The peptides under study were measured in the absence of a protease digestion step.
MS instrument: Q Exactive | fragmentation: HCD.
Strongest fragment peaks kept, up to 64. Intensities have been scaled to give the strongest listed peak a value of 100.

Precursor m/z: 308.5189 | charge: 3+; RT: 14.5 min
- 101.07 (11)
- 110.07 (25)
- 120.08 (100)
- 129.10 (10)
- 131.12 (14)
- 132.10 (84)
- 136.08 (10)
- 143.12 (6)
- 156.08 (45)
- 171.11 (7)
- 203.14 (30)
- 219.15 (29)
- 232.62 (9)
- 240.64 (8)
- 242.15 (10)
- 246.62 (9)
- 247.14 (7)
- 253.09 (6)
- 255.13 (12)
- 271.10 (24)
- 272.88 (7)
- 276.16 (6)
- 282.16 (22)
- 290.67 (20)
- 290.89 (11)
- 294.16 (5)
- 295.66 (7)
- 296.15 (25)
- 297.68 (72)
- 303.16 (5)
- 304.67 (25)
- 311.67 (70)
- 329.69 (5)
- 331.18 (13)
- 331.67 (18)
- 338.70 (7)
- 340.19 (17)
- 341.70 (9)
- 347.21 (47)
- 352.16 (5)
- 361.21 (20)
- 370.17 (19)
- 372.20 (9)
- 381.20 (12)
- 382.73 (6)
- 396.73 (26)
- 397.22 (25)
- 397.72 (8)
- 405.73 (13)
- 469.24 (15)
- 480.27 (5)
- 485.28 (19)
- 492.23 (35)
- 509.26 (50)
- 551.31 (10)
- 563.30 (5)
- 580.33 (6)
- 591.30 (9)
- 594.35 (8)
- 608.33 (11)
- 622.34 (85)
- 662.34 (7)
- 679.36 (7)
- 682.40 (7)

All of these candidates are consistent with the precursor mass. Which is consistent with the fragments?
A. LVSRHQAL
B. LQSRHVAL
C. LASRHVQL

Candidate B, LQSRHVAL.

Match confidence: good
Marked peaks: Q immonium = 101.07 | H immonium = 110.07 | y(1) = 132.10 | y(2) = 203.14 | b(2) = 242.15 | b(5)-NH3 2+ = 303.16 | b(5) 2+ = 311.67 | y(6) 2+ = 341.70 | b(6) 2+ = 361.21 | internal QSR = 372.20 | internal SRH = 381.20 | b(7) 2+ = 396.73 | y(7)-NH3 2+ = 397.22 | y(7) 2+ = 405.73 | internal SRHV = 480.27 | b(4) = 485.28 | internal QSRH = 509.26 | a(5) = 594.35 | b(5) = 622.34 | y(6) = 682.40